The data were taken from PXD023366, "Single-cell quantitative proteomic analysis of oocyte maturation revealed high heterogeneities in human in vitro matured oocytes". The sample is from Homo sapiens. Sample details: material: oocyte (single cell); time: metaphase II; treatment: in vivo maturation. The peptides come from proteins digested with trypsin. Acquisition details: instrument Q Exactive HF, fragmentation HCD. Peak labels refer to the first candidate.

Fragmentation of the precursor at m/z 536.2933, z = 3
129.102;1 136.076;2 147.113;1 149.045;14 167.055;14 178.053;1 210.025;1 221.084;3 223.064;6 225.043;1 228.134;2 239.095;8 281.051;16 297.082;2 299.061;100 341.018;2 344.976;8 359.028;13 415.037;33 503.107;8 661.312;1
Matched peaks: 147.113 (y1), 661.312 (y7), 228.134 (b2), 129.102 (y1-H2O)
Top hit: LNLLQNHLGN[+0.9840]DGVAK
Match probability: 45%